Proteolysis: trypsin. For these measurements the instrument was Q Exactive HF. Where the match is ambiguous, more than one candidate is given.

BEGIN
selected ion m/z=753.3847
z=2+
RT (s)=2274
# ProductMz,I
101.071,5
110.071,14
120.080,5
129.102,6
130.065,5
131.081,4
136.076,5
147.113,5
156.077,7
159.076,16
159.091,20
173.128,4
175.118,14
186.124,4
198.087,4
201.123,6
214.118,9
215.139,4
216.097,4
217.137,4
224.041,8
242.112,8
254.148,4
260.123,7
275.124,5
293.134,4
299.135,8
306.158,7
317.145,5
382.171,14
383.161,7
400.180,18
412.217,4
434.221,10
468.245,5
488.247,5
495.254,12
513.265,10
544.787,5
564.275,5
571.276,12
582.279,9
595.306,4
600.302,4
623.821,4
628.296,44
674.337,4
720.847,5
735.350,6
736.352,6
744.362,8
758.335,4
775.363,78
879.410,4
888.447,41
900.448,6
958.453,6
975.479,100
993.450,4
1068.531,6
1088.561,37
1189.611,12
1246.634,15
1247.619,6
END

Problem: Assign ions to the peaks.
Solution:
- 101.071: imm. Q
- 110.071: imm. H
- 120.080: imm. F
- 131.081: a2+
- 159.076: b2+
- 173.128: internal LS-CO
- 175.118: y1+
- 198.087: internal GTG-H2O
- 201.123: internal LS
- 215.139: internal TL
- 216.097: internal GTG
- 242.112: b3-H2O+
- 260.123: b3+
- 299.135: b4-H2O+
- 306.158: y2+
- 317.145: b4+
- 400.180: b5-H2O+
- 434.221: y3+
- 488.247: y8++
- 513.265: b6-H2O+
- 544.787: y9++
- 571.276: y4+
- 595.306: y10++
- 600.302: b7-H2O+
- 623.821: y11++
- 628.296: y5+
- 674.337: y12++
- 758.335: y6-NH3+
- 775.363: y6+
- 888.447: y7+
- 958.453: y8-NH3+
- 975.479: y8+
- 1088.561: y9+
- 1189.611: y10+
- 1246.634: y11+

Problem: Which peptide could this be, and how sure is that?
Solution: TGTGTLSIFGHQMR, 0.90

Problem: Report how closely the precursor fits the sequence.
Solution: The m/z should be 753.3801 in theory, so the error is +6.1 ppm.

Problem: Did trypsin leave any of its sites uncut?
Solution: It has none.

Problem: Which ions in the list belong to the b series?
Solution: b2, b3 and b4.